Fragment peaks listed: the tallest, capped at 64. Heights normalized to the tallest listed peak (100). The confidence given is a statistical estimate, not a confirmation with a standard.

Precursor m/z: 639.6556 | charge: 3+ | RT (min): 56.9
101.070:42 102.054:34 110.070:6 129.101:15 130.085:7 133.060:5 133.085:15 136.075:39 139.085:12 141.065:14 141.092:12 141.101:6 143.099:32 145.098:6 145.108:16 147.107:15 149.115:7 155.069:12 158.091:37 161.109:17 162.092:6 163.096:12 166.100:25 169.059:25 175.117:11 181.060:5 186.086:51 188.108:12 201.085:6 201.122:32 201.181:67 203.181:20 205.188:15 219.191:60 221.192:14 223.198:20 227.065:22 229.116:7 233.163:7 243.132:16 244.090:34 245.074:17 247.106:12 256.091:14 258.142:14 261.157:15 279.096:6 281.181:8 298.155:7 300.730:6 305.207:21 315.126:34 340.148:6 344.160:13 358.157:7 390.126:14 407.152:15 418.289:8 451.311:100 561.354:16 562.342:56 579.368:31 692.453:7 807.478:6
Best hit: NAEYDQFLEDIQK(+304.21) [0.99]
Monoisotopic mass: 1915.9470 Da | Mass error: -1.1 ppm | Share of listed intensity explained: 41% | Bonds covered: 6 of 12 | Organism: Drosophila melanogaster | Stretches of unproven order: N1-A2, Y4-E9
Peak assignments: 101.070 [immonium Q] | 102.054 [immonium E] | 136.075 [immonium Y] | 158.091 [a2] | 169.059 [b2-NH3] | 186.086 [b2] | 305.207 [cleaved tag] | 315.126 [b3] | 340.148 [internal LED-H2O] | 358.157 [internal LED] | 407.152 [internal YDQ] | 451.311 [y1] | 562.342 [y2-NH3] | 579.368 [y2] | 692.453 [y3] | 807.478 [y4]

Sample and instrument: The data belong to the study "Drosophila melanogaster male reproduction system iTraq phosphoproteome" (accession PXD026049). Organism(s): Drosophila melanogaster. Experimental condition: material: male reproductive system (testis, accessory gland, ejaculatory duct, ejaculatory bulb); extract: TiO2 phosphopeptide enrichment; mixed conditions: Wolbachia wMel-infected and uninfected males, 3 replicates each. The protein sample was treated with trypsin for digestion. Note that the data were acquired on Q Exactive HF with HCD fragmentation.